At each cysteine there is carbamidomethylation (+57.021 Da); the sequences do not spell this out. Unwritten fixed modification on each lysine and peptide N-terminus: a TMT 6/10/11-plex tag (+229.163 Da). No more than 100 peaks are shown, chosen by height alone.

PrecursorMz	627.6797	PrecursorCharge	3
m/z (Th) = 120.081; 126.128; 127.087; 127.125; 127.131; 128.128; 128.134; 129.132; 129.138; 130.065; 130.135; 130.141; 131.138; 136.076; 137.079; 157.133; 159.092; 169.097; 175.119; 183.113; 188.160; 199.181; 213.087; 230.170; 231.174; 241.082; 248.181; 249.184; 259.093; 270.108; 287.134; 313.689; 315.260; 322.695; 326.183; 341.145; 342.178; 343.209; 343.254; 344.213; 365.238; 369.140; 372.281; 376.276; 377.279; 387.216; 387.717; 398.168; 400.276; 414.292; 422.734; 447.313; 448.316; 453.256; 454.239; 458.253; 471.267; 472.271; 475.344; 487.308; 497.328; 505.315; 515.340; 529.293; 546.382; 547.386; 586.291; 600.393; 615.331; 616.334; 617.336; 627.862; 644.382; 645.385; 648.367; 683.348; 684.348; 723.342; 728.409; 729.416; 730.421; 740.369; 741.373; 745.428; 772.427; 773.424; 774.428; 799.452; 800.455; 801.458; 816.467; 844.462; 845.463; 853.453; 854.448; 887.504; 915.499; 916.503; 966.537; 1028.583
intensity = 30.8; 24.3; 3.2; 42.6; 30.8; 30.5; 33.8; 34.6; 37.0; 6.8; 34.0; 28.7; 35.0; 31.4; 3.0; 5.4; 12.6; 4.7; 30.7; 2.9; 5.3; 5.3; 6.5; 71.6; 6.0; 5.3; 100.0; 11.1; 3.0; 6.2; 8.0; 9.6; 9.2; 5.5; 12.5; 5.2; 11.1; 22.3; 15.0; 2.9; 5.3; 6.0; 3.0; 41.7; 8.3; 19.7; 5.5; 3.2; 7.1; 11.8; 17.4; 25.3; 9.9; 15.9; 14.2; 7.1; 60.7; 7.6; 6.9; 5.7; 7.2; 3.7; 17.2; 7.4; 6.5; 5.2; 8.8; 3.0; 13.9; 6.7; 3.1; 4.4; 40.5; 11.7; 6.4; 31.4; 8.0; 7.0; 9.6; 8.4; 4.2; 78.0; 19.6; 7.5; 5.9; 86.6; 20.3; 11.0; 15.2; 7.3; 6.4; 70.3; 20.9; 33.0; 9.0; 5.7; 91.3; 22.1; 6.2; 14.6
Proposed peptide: IATEEAALLGPDQPAR - 99%
Formula: C79[13C]4H138N21[15N]O27; Mass error: -1.8 ppm; Explained intensity: 70%; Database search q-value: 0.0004; Protein match: Transcription factor HIVEP2 (HIVEP2, P31629); Residues: 2338-2353; Protein's organism: Homo sapiens
Annotation: 915.50 (b7), 773.42 (b5), 740.37 (y7), 230.17 (cleaved tag), 844.46 (b6), 471.27 (y4), 127.13 (reporter), 644.38 (b4), 129.14 (reporter), 131.14 (reporter), 129.13 (reporter), 130.14 (reporter), 128.13 (reporter), 853.45 (y8), 683.35 (y6), 127.13 (reporter), 175.12 (y1), 128.13 (reporter), 130.14 (reporter), 126.13 (reporter), 343.21 (y3), 916.50 (b7+i), 845.46 (b6+i), 774.43 (b5+i), 741.37 (y7+i), 515.34 (b3), 453.26 (y4-H2O), 343.25 (b1), 1028.58 (b8), 454.24 (y4-NH3), 326.18 (y3-NH3), 414.29 (b2), 645.39 (b4+i), 342.18 (y6^2), 315.26 (a1), 586.29 (y5), 684.35 (y6+i), 472.27 (y4+i), 745.43 (a5), 497.33 (b3-H2O), 723.34 (y7-NH3), 213.09 (internal-PD), 816.47 (a6), 966.54 (y9), 270.11 (internal-GPD), 231.17 (cleaved tag+i), 887.50 (a7), 241.08 (internal-EE-H2O), 341.15 (internal-PDQ), 169.10 (internal-PA), 398.17 (internal-GPDQ), 259.09 (internal-EE), 344.21 (y3+i)

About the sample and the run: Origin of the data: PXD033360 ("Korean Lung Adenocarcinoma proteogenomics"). The origin of the sample is Homo sapiens. Sample details: material: lung tissue; clinical group: never-smoker lung adenocarcinoma without EGFR or ALK alteration; extract: tryptic peptides, high-pH reversed-phase fraction, global proteome; fraction: 2. For digestion, trypsin was used. The instrument in this experiment was Q Exactive; ions were fragmented by HCD.